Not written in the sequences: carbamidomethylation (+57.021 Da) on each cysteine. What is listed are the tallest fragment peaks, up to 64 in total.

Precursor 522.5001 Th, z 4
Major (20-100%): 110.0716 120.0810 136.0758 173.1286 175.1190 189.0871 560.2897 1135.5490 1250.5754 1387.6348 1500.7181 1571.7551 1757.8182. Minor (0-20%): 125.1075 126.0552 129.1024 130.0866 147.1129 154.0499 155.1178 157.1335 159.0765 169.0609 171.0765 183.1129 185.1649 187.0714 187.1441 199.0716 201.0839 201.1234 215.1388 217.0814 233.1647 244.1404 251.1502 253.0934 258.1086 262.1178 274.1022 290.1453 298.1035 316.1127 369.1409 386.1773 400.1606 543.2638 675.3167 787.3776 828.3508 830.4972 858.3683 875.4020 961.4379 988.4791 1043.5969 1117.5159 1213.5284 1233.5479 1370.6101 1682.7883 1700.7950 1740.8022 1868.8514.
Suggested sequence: LSEGEALHDFIAEDNRN[Deamidated]R - confident
PTMs: deamidation on N17; Precursor error: -0.1 ppm; Matched intensity: 81%; Bonds covered: 14 of 17; Measured neutral mass: 2085.971 Da; Stretches of unproven order: L1-S2, A12-E13, N15-R16
Labelled peaks: 110.0716 is Imm-H; 120.0810 is Imm-F; 159.0765 is internal EG-CO; 169.0609 is internal EG-H2O; 173.1286 is a_2; 175.1190 is y_1; 183.1129 is b_2-H2O; 187.0714 is internal EG; 189.0871 is internal SE-CO; 199.0716 is internal SE-H2O; 201.1234 is b_2; 217.0814 is internal SE; 251.1502 is internal LH; 253.0934 is internal HD; 258.1086 is internal GEA; 274.1022 is internal SEG; 290.1453 is y_2; 298.1035 is internal EGE-H2O; 316.1127 is internal EGE; 386.1773 is internal DNR; 400.1606 is internal HDF; 543.2638 is y_4-NH3; 560.2897 is y_4; 675.3167 is y_5; 858.3683 is y_7-NH3; 875.4020 is y_7; 988.4791 is y_8; 1135.5490 is y_9; 1233.5479 is y_10-NH3; 1250.5754 is y_10; 1370.6101 is y_11-NH3; 1387.6348 is y_11; 1500.7181 is y_12; 1571.7551 is y_13; 1682.7883 is y_14-H2O; 1700.7950 is y_14; 1740.8022 is y_15-NH3; 1757.8182 is y_15; 1868.8514 is y_16-H2O

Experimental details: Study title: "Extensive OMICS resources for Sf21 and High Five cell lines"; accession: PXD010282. Organisms in this study: Spodoptera frugiperda and Trichoplusia ni. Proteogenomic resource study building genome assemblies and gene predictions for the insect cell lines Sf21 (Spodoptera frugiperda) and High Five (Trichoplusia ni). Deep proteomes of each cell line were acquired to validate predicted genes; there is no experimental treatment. Recorded for this sample: strain: Sf21; material: cells; extract: tryptic peptides, high pH reversed-phase prefractionated; method: MaxQuant Andromeda peak list, HCD FTMS. The digestion used trypsin. The peak lists were processed by MaxQuant, which moves fragments of known charge to their 1+ m/z.